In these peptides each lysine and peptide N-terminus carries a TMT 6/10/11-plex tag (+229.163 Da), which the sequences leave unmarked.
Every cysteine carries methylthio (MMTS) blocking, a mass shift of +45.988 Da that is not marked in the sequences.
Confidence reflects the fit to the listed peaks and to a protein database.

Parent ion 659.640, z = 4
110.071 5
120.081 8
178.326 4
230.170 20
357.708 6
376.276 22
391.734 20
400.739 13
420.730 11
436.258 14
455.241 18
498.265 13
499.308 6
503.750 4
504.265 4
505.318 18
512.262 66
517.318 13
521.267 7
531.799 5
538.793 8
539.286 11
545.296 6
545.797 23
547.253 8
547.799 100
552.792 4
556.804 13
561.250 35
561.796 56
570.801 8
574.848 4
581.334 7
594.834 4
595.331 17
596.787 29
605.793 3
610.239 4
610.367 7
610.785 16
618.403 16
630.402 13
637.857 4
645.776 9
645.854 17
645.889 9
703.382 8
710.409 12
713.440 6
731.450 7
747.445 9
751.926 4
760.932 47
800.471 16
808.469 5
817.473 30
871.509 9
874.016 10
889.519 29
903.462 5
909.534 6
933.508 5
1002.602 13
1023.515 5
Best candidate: SISLTSALLTEKDAELEK (very high)
Molecular formula: C108[13C]12H206N23[15N]3O38; Theoretical neutral mass: 2634.5300 Da; Intensity explained: 37%; Backbone bonds with an ion: 14 of 17; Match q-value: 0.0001; Protein: CAP-Gly domain-containing linker protein 1 (Clip1, Q922J3); Protein's organism: Mus musculus; Measured neutral mass: 2634.531 Da; Stretches of unproven order: S1-S3, S6-A7
Fragment matches: whole tag = 230.170; y1 = 376.276; y5-H2O^2 = 400.739; b3-H2O = 499.308; y2 = 505.318; b3 = 517.318; y3 = 618.403; b4 = 630.402; y7^2 = 645.889; internal TEKD = 703.382; y8^2 = 710.409; b5-H2O = 713.440; b5 = 731.450; y4 = 747.445; y9-H2O^2 = 751.926; y9^2 = 760.932; b6-H2O = 800.471; y10-H2O^2 = 808.469; y10^2 = 817.473; b7-H2O = 871.509; y11^2 = 874.016; b7 = 889.519; b13^2 = 909.534; y6 = 933.508; b8 = 1002.602

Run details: Biological source: Mus musculus. For digestion, trypsin was used. The data come from Orbitrap Fusion Lumos.